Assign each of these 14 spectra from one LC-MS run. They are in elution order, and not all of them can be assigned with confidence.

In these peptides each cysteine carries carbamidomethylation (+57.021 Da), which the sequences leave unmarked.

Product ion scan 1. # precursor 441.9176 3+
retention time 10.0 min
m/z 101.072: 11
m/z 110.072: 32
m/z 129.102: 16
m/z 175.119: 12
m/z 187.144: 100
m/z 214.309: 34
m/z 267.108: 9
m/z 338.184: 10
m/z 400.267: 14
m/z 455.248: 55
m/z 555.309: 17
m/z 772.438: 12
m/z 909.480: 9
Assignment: TITVHEKDKPR [95%]
Mods: none | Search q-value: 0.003 | Order not fixed by the main ion series: T1-I2, T3-V4, E6-D8, K9-P10
Annotated peaks: 110.072 -> immonium H; 175.119 -> y1; 187.144 -> a2; 267.108 -> int. HE; 338.184 -> int. TVH; 400.267 -> y3; 455.248 -> y7^2+; 555.309 -> y9^2+; 772.438 -> y6; 909.480 -> y7

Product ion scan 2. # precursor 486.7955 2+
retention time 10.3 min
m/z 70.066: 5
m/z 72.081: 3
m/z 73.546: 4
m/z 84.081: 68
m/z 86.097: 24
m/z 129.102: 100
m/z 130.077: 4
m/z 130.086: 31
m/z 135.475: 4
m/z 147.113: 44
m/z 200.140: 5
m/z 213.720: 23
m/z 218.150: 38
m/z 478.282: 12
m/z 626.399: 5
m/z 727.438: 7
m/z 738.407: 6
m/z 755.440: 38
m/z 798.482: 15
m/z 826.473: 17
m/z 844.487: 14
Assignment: no reliable match

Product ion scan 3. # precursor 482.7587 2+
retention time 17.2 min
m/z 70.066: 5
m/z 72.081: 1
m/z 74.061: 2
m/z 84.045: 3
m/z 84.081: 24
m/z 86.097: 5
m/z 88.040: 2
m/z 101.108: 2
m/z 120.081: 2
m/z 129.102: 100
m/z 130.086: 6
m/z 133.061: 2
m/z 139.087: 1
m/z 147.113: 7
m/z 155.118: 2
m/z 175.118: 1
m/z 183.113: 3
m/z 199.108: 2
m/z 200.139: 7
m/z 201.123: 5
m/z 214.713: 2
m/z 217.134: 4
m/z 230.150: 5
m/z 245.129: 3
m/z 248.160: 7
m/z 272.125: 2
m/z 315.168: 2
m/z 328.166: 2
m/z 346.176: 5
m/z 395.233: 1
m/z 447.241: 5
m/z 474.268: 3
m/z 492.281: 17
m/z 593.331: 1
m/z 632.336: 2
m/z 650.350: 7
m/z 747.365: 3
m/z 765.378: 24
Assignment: unknown

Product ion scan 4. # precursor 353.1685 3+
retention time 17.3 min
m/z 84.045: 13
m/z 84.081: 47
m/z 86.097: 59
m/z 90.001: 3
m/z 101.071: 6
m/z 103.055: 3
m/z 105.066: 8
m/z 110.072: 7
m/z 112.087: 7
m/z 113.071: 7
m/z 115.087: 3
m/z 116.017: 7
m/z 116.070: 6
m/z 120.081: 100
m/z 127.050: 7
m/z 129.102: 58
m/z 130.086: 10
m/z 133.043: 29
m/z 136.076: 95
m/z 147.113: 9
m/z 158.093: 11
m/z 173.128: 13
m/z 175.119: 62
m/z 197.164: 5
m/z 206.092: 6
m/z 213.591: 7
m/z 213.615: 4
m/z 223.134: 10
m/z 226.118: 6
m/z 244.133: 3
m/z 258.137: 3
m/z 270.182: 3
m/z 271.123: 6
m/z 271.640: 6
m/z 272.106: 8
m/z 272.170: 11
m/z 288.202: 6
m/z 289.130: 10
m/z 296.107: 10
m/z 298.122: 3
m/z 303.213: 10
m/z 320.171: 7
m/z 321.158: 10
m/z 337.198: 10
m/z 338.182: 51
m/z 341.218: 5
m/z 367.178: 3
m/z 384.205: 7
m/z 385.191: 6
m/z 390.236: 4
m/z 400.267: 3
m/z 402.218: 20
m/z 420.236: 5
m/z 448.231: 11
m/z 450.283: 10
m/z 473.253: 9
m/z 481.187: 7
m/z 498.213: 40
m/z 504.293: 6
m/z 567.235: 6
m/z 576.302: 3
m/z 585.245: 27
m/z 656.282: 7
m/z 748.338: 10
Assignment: unassigned

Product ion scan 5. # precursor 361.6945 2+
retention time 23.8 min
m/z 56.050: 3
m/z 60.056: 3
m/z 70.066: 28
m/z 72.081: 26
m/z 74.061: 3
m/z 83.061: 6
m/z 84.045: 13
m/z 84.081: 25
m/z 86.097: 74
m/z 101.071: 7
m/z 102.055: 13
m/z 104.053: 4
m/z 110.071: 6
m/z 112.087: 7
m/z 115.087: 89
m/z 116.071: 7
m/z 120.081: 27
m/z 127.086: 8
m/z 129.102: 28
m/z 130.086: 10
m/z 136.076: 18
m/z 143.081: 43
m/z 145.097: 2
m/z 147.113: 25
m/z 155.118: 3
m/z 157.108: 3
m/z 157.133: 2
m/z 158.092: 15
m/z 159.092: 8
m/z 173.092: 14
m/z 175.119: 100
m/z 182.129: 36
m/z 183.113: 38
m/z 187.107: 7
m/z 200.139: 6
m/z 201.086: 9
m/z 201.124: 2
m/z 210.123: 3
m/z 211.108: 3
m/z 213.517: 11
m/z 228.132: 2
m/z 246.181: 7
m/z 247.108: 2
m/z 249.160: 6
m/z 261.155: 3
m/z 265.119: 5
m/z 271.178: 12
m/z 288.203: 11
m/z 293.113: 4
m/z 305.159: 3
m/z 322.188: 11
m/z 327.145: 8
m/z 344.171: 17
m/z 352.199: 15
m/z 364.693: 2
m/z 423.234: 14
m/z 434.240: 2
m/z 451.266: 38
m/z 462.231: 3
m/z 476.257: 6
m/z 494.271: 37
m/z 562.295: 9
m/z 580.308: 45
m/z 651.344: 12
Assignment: unidentified

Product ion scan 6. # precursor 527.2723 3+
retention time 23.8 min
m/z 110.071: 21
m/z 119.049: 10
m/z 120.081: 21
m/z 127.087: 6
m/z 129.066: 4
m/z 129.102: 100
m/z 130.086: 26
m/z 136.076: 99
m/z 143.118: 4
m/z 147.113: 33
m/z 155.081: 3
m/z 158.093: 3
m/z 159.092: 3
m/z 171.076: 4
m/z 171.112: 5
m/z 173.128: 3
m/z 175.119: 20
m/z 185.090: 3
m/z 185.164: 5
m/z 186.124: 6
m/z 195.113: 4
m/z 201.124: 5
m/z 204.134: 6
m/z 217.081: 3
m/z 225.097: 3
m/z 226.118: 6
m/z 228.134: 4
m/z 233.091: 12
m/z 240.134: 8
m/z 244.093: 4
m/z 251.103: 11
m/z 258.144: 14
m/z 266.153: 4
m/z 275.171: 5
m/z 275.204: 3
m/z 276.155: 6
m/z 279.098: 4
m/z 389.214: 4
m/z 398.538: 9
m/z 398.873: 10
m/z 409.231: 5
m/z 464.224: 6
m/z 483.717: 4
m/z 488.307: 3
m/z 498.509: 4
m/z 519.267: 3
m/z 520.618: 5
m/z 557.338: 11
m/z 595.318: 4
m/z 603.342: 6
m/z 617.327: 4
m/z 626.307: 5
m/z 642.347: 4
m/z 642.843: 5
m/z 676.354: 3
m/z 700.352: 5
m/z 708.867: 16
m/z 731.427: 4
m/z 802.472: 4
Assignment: YDQENKAKDVLEK [95%]
Mods: none | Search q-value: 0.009 | Order not fixed by the main ion series: Q3-K6, V10-L11
Annotated peaks: 129.102 -> y1-H2O; 130.086 -> y1-NH3; 136.076 -> immonium Y; 147.113 -> y1; 251.103 -> a2; 258.144 -> y2-H2O; 276.155 -> y2; 279.098 -> b2; 488.307 -> y4; 603.342 -> y5; 642.347 -> y11-H2O^2+; 642.843 -> y11-NH3^2+; 700.352 -> y12-NH3^2+; 708.867 -> y12^2+; 731.427 -> y6; 802.472 -> y7

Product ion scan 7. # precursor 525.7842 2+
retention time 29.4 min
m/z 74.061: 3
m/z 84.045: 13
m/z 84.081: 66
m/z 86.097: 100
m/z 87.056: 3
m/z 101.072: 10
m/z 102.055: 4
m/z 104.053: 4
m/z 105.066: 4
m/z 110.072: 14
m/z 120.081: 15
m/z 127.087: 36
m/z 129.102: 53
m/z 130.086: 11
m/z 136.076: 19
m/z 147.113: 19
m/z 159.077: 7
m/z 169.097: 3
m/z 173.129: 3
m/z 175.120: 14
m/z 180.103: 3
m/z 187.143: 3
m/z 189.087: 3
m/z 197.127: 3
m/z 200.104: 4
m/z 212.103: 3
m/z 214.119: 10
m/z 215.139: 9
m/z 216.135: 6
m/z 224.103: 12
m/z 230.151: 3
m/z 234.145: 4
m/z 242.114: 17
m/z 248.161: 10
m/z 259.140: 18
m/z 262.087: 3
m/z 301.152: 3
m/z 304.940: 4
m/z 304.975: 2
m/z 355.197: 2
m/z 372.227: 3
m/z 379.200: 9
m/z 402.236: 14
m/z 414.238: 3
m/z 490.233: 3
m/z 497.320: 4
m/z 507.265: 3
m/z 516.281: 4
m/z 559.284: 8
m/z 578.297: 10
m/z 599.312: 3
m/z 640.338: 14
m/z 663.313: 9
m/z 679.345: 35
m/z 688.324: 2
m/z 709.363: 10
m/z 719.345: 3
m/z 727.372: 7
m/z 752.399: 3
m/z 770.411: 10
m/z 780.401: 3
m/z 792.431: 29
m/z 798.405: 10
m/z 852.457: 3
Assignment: KDKSNVMTK [50%]
Annotated peaks: 74.061 -> immonium T; 84.081 -> immonium K-NH3; 87.056 -> immonium N; 104.053 -> immonium M; 129.102 -> y1-H2O; 130.086 -> y1-NH3; 147.113 -> y1; 216.135 -> a2; 230.151 -> y2-H2O; 248.161 -> y2; 355.197 -> b3-NH3; 372.227 -> b3; 379.200 -> y3; 679.345 -> y6

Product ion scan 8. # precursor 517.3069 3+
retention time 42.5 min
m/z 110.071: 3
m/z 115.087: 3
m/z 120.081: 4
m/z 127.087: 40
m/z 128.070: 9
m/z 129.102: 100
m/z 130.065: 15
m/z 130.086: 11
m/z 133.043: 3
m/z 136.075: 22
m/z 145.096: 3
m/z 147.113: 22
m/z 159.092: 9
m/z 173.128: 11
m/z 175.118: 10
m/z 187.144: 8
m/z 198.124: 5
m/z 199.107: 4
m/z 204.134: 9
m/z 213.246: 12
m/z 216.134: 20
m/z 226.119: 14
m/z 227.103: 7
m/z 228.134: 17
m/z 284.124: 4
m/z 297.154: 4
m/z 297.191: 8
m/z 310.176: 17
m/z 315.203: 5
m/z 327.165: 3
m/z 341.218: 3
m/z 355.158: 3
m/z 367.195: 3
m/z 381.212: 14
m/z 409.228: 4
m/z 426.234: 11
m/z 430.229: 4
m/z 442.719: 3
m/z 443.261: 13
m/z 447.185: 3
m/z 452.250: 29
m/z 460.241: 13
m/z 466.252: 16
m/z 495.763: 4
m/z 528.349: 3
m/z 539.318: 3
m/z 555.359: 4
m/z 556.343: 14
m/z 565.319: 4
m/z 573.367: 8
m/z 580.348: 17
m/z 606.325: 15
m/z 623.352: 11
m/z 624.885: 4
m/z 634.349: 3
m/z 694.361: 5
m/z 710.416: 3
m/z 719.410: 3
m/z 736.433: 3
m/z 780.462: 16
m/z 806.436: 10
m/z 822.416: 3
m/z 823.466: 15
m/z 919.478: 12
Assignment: no reliable match

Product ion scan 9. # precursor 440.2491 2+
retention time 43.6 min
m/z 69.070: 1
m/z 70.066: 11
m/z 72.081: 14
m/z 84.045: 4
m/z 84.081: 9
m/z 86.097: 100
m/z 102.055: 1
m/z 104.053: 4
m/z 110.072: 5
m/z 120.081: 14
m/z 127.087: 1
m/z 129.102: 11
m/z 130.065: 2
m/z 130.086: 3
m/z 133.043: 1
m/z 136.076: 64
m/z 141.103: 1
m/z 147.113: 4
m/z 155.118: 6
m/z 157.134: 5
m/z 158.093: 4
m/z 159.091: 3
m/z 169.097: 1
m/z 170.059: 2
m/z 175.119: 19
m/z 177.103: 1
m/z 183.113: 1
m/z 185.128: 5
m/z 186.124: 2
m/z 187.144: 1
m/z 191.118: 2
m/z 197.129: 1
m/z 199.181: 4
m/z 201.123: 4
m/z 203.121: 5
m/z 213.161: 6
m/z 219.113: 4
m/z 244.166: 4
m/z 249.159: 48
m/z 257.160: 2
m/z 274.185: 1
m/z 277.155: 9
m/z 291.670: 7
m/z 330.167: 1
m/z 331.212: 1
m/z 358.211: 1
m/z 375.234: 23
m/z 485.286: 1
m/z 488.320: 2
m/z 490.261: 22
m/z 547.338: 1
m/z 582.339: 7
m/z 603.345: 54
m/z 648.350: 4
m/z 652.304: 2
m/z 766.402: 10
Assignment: LYIDTVR [95%]
Mods: none | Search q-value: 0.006 | Order not fixed by the main ion series: none
Annotated peaks: 72.081 -> immonium V; 86.097 -> immonium L/I; 136.076 -> immonium Y; 158.093 -> y1-NH3; 175.119 -> y1; 183.113 -> int. TV-H2O; 201.123 -> int. TV; 249.159 -> a2; 257.160 -> y2-NH3; 274.185 -> y2; 277.155 -> b2; 330.167 -> int. IDT; 358.211 -> y3-NH3; 375.234 -> y3; 490.261 -> y4; 603.345 -> y5; 766.402 -> y6

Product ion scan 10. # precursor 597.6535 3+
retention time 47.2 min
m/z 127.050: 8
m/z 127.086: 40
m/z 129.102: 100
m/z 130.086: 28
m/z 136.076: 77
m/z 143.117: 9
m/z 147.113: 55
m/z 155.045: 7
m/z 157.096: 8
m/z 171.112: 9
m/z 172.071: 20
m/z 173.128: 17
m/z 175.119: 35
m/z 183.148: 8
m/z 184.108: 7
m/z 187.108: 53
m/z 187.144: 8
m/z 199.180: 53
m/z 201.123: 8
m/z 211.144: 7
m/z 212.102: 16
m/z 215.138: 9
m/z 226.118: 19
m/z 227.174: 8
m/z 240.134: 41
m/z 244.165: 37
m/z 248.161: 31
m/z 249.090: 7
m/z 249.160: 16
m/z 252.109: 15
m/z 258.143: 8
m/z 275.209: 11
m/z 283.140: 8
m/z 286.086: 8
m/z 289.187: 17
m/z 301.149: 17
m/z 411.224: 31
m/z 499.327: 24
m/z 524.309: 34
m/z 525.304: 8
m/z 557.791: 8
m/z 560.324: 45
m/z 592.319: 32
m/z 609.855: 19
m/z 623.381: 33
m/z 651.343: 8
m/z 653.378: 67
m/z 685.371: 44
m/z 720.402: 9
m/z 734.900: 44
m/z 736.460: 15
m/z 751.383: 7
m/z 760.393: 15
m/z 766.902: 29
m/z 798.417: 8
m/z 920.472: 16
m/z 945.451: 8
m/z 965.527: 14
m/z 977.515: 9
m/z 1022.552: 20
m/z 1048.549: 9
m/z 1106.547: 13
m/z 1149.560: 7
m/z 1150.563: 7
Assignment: unassigned

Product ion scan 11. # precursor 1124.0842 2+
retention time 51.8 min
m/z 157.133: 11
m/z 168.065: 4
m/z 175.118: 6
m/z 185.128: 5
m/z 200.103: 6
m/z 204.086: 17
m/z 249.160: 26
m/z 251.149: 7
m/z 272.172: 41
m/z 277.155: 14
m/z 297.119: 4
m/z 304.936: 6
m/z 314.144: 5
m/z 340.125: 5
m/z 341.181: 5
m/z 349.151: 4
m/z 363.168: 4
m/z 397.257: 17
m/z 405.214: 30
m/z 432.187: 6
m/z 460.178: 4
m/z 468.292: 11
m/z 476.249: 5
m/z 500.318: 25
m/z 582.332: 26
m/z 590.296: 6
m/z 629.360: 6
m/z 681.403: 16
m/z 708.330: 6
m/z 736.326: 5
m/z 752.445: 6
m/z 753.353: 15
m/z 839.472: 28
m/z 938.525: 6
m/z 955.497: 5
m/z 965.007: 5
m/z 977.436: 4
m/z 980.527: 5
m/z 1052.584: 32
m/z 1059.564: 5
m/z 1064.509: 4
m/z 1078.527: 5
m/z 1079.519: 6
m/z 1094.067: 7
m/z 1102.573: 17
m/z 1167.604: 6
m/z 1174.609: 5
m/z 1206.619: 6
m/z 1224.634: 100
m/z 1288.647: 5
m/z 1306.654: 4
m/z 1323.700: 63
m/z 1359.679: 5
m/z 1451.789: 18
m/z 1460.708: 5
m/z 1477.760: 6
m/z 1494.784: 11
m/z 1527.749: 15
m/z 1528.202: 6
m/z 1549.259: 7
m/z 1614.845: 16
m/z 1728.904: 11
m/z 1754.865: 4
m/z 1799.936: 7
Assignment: HIALFGMRGPSGRTSLPM[Oxidation]FR [45%]; alternatively HIALFGM[Oxidation]RGPSGRTSLPMFR [25%]
Positional isomers that this scan does not fully resolve.
Annotated peaks, assuming the first: 175.118 -> y1; 251.149 -> b2; 582.332 -> b5; 1167.604 -> b11; 1206.619 -> b12-H2O; 1224.634 -> b12; 1477.760 -> y13

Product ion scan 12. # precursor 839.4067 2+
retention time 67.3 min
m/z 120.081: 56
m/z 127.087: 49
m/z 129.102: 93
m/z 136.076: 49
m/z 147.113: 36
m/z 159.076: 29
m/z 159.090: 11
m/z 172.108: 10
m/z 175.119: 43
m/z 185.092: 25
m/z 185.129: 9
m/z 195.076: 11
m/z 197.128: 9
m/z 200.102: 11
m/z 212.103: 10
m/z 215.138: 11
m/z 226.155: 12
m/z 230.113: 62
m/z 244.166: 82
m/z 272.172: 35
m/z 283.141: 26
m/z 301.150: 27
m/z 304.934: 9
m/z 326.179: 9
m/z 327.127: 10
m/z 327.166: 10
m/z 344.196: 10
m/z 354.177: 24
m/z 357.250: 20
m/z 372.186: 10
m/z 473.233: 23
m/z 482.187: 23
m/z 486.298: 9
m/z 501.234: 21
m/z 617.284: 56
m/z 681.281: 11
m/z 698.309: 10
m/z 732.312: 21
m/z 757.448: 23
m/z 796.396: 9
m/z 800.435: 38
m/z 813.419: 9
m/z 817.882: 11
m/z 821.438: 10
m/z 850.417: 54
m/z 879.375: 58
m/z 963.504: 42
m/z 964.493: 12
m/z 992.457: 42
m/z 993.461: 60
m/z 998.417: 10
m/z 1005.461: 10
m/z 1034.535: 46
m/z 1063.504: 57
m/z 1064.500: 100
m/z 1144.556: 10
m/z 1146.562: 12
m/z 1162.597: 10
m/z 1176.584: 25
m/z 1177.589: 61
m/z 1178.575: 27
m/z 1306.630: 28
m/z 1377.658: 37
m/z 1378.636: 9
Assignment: EKNELAQMANDLSSK [75%]
Annotated peaks: 129.102 -> y1-H2O; 147.113 -> y1; 344.196 -> a3; 354.177 -> b3-H2O; 372.186 -> b3; 473.233 -> a4; 501.234 -> b4; 796.396 -> b7-NH3; 813.419 -> b7; 993.461 -> y9; 1064.500 -> y10; 1177.589 -> y11; 1306.630 -> y12

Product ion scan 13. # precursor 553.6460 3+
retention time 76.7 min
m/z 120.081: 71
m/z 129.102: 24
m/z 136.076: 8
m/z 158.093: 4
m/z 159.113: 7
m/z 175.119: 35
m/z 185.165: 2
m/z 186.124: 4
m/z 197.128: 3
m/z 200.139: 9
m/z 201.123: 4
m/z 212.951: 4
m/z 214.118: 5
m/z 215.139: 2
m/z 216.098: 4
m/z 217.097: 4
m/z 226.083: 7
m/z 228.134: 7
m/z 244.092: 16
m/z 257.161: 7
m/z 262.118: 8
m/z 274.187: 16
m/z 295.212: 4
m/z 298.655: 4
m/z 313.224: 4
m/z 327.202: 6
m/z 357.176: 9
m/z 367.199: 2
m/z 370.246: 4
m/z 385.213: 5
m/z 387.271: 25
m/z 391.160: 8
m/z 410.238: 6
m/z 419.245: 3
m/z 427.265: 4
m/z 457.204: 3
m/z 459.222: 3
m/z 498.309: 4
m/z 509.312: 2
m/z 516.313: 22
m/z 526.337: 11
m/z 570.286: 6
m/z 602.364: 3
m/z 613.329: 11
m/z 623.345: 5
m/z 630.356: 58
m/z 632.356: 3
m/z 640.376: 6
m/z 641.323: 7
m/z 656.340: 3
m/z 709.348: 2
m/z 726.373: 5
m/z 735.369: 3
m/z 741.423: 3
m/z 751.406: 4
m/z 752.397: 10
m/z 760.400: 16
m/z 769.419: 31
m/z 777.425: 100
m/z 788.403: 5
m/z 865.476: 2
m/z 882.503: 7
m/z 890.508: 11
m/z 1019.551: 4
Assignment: unassigned

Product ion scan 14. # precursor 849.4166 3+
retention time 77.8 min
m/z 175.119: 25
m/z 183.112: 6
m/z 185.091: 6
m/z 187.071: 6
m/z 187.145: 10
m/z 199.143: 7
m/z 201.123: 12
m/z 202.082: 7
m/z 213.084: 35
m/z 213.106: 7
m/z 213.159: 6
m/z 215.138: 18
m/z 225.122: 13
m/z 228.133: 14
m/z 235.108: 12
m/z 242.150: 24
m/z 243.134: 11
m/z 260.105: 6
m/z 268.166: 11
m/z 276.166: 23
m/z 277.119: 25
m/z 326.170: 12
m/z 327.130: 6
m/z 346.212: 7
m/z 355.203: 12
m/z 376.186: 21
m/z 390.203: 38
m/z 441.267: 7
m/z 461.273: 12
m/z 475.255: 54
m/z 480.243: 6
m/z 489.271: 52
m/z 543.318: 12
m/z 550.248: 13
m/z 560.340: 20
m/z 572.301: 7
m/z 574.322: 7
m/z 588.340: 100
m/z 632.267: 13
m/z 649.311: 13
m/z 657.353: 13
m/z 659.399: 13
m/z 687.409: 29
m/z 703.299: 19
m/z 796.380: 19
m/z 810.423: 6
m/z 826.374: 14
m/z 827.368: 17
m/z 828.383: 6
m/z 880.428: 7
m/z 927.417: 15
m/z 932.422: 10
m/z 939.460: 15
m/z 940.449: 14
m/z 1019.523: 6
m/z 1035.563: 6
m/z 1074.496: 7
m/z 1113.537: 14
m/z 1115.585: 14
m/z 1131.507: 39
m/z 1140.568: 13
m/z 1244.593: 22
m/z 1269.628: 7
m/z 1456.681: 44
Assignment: no peptide assigned

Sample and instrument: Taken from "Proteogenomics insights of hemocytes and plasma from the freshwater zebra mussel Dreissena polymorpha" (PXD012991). The sample originates from Dreissena polymorpha. Proteogenomic study of zebra mussel hemolymph combining RNA-seq-derived protein databases with shotgun proteomics to discover immune proteins in hemocytes and plasma. Four hemolymph-derived protein samples were analysed. Digestion: trypsin. Spectra were acquired on Q Exactive.